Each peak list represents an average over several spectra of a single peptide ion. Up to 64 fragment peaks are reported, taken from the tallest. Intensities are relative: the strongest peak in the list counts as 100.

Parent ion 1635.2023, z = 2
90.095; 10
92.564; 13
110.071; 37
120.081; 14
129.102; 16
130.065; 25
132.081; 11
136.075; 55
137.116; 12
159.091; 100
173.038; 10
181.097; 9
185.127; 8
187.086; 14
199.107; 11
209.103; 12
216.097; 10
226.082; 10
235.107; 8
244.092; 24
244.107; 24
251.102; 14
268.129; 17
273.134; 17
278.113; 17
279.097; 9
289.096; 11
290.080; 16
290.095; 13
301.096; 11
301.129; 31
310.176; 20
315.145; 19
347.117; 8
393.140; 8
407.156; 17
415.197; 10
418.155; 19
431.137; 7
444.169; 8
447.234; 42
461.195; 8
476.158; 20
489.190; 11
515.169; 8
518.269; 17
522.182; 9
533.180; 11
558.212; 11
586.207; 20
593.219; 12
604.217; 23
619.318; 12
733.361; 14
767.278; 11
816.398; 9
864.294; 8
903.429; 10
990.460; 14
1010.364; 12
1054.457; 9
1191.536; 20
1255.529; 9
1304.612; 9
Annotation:
159.091,imm. W
136.075,imm. Y
447.234,y3
110.071,imm. H
301.129,HY internal
244.107,GW internal
244.092,NE internal
604.217,b6
1191.536,y11-CH4SO
586.207,b6-H2O
310.176,y2
476.158,WCAD internal
418.155,b4
315.145,b3
278.113,YN internal
407.156,YNE internal
518.269,y4
273.134,HY-CO internal
290.080,CAD internal
129.102,y1-H2O
120.081,imm. F
251.102,DY-CO internal
990.460,y9-CH4SO
733.361,y6
290.095,WC internal
1010.364,b9
209.103,AH internal
619.318,y5
199.107,PT internal
767.278,b7
489.190,b5
903.429,y8-CH4SO
216.097,NT internal
226.082,NE-H2O internal
522.182,DYNE internal
181.097,PT-H2O internal
816.398,y7-CH4SO
279.097,DY internal
1255.529,y11
1304.612,y12-CH4SO
1054.457,y9
864.294,b8-NH3
235.107,SF internal
393.140,DYN internal
347.117,GWC internal
461.195,a5
What it could be:
- AGWCADYNEPTSFLNTMLSNSSM(ox)NTAHYK: highly likely
Calculated mass: 3268.3900 Da | Share of listed intensity explained: 80% | Source protein: Periplasmic oligopeptide-binding protein OppA (oppA, P23843)

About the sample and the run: Sampled organism(s): Escherichia coli. Note that fragmentation was by HCD.